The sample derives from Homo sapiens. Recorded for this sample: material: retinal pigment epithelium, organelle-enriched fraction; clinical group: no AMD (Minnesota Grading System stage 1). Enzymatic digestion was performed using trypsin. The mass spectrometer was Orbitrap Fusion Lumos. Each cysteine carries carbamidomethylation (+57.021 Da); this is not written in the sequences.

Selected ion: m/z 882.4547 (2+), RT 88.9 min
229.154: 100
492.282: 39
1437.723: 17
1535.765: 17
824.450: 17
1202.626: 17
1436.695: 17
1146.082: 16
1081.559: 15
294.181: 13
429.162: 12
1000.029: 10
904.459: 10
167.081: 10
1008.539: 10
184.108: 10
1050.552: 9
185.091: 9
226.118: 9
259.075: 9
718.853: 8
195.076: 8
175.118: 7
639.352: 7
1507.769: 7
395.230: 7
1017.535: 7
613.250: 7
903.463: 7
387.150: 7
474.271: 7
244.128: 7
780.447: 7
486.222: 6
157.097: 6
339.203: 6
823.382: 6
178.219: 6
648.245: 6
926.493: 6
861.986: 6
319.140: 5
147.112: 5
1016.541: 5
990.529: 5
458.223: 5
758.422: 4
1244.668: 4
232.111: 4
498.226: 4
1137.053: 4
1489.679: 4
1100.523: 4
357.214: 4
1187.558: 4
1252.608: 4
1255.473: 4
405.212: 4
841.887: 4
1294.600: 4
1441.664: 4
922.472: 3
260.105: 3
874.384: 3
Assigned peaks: 157.097: a2 | 167.081: b2-H2O | 185.091: b2 | 229.154: y2 | 244.128: a3 | 387.150: b4 | 395.230: int(PLPS) | 429.162: int(PDTD) | 458.223: a5 | 486.222: b5 | 492.282: int(PLPSP) | 613.250: int(PSPDTD) | 718.853: b14++ | 824.450: b8 | 904.459: b9-NH3 | 990.529: b10-H2O | 1008.539: b10 | 1202.626: b12-H2O | 1436.695: b14 | 1507.769: a15 | 1535.765: b15
Sequence: SPSDVKPLPSPDTDVPL
Confidence: 90%
Modifications: none
Backbone bonds with an ion: 7 of 16
Taxon: Homo sapiens
Neutral mass: 1762.895 Da